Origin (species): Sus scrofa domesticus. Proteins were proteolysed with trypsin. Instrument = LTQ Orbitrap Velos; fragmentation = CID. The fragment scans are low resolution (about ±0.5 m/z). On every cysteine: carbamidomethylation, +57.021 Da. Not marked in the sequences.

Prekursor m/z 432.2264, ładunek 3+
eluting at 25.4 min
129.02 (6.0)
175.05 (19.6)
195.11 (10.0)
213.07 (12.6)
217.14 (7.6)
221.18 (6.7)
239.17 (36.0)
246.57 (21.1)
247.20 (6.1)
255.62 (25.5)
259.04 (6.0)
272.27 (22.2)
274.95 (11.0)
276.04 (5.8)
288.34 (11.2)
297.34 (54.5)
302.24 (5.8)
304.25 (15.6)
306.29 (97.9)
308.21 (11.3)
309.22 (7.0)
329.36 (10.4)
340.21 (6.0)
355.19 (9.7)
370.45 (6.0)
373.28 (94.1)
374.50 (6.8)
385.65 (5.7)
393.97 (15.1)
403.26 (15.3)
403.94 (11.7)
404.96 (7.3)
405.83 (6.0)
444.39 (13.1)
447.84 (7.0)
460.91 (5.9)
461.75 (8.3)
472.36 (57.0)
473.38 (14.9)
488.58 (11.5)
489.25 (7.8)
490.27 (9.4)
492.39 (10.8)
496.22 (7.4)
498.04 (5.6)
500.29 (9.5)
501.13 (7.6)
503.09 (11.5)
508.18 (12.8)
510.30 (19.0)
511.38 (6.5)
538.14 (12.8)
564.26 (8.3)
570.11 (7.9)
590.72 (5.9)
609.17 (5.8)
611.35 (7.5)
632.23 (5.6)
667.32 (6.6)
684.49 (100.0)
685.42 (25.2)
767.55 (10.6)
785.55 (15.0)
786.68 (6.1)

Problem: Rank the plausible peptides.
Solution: RFPAPDTHTPR
ID confidence: near certain, 99%

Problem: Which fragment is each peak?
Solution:
175.05	y1
272.27	y2
297.34	y5-H2O++
304.25	b2
306.29	y5++
373.28	y3
444.39	a4
447.84	y8++
461.75	b8++
472.36	b4
473.38	b4 isotope
510.30	y4
511.38	y4 isotope
611.35	y5
684.49	b6
685.42	b6 isotope
785.55	b7
786.68	b7 isotope